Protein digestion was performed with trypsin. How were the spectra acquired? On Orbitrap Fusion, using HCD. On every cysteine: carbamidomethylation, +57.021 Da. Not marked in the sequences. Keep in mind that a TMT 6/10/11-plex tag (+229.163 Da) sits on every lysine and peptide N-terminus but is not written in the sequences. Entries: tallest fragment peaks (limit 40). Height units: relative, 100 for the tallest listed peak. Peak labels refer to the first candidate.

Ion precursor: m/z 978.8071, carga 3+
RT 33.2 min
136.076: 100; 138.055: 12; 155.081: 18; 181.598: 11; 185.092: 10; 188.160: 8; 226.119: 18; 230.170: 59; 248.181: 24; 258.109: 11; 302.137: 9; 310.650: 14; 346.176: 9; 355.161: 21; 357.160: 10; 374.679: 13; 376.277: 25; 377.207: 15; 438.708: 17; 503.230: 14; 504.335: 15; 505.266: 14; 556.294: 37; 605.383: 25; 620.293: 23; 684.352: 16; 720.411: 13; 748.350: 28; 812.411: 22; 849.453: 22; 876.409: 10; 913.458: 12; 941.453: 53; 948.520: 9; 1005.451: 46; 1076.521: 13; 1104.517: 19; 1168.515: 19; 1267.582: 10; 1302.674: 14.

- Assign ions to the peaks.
  376.277	y1 +K
504.335	y2 +Q
605.383	y3 +T
720.411	y4 +D
849.453	y5 +E
948.520	y6 +V
1302.674	y10
377.207	b1 +M[Oxidation]
505.266	b2 +Q
620.293	b3 +D
748.350	b4 +Q
876.409	b5 +Q
1005.451	b6 +E
1168.515	b7 +Y
556.294	b3-CH4SO
684.352	b4-CH4SO
812.411	b5-CH4SO
941.453	b6-CH4SO
1104.517	b7-CH4SO
1267.582	b8-CH4SO
155.081	int. PG
226.119	int. PGA
258.109	int. QE
355.161	int. PGAE
136.076	imm. Y
230.170	tag ion

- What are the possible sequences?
  1. M[Oxidation]QDQQEYYVTTPGAEVEDTQK (98%)